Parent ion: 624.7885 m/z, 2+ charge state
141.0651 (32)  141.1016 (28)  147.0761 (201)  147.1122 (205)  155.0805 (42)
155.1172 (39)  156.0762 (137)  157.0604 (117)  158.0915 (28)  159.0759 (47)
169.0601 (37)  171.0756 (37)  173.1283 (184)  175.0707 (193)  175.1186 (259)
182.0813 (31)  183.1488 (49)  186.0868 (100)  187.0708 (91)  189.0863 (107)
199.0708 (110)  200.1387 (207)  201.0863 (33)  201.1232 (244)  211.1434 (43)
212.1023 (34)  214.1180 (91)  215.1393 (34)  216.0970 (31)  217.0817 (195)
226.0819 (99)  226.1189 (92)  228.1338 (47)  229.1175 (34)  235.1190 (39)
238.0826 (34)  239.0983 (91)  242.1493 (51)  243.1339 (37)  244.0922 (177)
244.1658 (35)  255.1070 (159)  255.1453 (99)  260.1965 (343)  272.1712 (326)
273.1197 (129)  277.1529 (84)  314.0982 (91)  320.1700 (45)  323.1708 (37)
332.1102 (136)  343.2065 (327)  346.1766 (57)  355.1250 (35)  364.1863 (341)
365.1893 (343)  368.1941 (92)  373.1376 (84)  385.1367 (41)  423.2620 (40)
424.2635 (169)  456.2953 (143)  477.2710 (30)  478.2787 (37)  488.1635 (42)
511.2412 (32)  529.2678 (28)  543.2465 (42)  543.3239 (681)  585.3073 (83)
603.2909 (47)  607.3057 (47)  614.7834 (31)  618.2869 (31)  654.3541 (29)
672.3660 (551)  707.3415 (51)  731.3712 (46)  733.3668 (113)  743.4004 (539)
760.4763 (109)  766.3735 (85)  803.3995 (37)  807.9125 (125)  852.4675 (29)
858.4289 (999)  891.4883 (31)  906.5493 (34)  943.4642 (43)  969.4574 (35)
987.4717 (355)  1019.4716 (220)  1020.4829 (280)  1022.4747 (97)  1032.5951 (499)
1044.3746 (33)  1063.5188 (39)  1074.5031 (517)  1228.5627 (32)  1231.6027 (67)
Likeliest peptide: SSSEDAESLAPR [99%]
PTMs: none
Chemical formula: C49H81N15O23
Mass error: -0.4 ppm
Intensity explained: 54%
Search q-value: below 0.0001
Protein match: La-related protein 7 (LARP7, Q4G0J3)
Position in protein: 298-309
Precursor neutral mass: 1247.562 Da
Order taken from the database: none
Assignments: y1 175.1186; y2 272.1712; y3 343.2065; y4 456.2953; y5 543.3239; y6 672.3660; y7 743.4004; y8 858.4289; y9 987.4717; y10 1074.5031; b2 175.0707; y1-NH3 158.0915; y2-NH3 255.1453; y6-H2O 654.3541; y9-H2O 969.4574; b2-H2O 157.0604; b3-H2O 244.0922; b4-H2O 373.1376; b5-H2O 488.1635; a2 147.0761; internal-DA-CO 159.0759; internal-SL-CO 173.1283; internal-DA 187.0708; internal-SE-CO 189.0863; internal-SE-H2O 199.0708; internal-AE 201.0863; internal-SL 201.1232; internal-SE 217.0817; internal-SED-H2O 314.0982; internal-SED 332.1102

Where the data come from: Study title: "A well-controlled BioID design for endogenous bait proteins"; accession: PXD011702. The sample under study is from Homo sapiens. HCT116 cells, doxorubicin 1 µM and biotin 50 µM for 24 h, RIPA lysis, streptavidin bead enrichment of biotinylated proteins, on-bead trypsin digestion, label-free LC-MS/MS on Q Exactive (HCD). Cleaved with trypsin. Instrument of acquisition: Q Exactive. Fragment m/z values are singly charged equivalents where a charge could be assigned, and as recorded otherwise.